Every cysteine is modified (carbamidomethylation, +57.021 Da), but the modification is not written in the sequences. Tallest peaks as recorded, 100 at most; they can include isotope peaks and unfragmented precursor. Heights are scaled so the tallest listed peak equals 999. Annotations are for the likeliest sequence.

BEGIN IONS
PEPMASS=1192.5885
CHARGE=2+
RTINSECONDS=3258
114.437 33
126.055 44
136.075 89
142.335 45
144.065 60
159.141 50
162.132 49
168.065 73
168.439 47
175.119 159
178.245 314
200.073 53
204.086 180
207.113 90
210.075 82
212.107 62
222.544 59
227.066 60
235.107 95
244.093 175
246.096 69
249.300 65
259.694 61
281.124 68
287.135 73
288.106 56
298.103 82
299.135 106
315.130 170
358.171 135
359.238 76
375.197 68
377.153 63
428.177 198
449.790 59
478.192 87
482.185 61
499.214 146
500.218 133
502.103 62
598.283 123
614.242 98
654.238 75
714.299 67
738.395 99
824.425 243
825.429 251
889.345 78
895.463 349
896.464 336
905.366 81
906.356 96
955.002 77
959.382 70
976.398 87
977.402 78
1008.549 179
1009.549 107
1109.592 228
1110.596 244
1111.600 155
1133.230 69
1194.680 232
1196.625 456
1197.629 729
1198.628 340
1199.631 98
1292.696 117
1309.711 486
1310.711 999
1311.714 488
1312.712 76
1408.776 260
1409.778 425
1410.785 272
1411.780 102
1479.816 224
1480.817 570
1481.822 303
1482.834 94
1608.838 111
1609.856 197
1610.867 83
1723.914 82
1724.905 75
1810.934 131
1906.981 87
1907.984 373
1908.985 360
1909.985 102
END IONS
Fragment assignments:
136.075,immonium Y
175.119,y1
207.113,a2
235.107,b2
281.124,int. PSN-H2O
299.135,int. PSN
315.130,int. AQD
359.238,y3
428.177,int. QDPS
478.192,b4
499.214,int. PSNEA
598.283,int. PSNEAV
824.425,y7
825.429,y7 13C
895.463,y8
896.464,y8 13C
905.366,b8
976.398,b9
977.402,b9 13C
1008.549,y9
1009.549,y9 13C
1109.592,y10
1110.596,y10 13C
1111.600,y10 13C2
1196.625,y11
1309.711,y12
1408.776,y13
1409.778,y13 13C
1410.785,y13 13C2
1411.780,y13 13C3
1479.816,y14
1906.981,y18
First choice: YAQDPSNEAVLSTLASTYNALR (firm)
PTMs: none | Elemental formula: C103H162N28O37 | Calculated mass: 2383.1656 Da | Explained intensity: 41% | Cleavages seen: 12 of 21 | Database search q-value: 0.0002 | Neutral mass: 2383.162 Da

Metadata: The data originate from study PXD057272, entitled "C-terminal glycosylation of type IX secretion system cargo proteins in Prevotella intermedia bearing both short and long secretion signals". The sample was obtained from Prevotella intermedia ATCC 25611 = DSM 20706. Conditions of this sample: strain: ATCC 25611; medium: brain-heart infusion and tryptic soy broth with hemin, vitamin K and cysteine; time: 24 h growth. The digestion used trypsin. How were the spectra acquired? On Orbitrap Fusion Lumos, using HCD.